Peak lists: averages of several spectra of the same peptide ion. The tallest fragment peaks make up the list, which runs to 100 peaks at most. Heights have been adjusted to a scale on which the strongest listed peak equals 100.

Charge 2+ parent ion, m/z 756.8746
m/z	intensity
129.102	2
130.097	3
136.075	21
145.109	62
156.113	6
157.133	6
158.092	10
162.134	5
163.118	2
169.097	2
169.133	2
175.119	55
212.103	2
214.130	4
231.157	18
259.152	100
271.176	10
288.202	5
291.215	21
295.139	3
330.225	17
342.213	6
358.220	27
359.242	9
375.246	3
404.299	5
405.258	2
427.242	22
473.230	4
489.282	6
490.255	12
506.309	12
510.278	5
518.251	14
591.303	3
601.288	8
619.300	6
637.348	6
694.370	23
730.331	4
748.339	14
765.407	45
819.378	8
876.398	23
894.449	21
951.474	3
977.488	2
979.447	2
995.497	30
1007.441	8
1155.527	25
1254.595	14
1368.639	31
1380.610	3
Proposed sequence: (+144.10)-NVC(+57.02)TEAGMFAIR - 99%
Molecular formula: C61[13C]3H105N18[15N]O19S2 | Calculated monoisotopic mass: 1511.7347 Da | Backbone bonds with an ion: 11 of 11 | Residues the ladder does not order: none
Identified fragments:
- b1, 259.152
- tag ion, 145.109
- y1, 175.119
- y7, 765.407
- y9, 995.497
- b2, 358.220
- y10, 1155.527
- b7, 876.398
- y6, 694.370
- y8, 894.449
- a1, 231.157
- a2, 330.225
- y11, 1254.595
- b3, 518.251
- b5, 748.339
- y4, 506.309
- a3, 490.255
- y2-NH3, 271.176
- y1-NH3, 158.092
- y3, 359.242
- b6, 819.378
- b4-H2O, 601.288
- b8, 1007.441
- y3-NH3, 342.213
- b4, 619.300
- y5, 637.348
- y4-NH3, 489.282
- y2, 288.202
- b5-H2O, 730.331
- a4, 591.303
- a8, 979.447
- y9-H2O, 977.488

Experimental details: Source species: Plasmodium falciparum. Fragmentation type: HCD.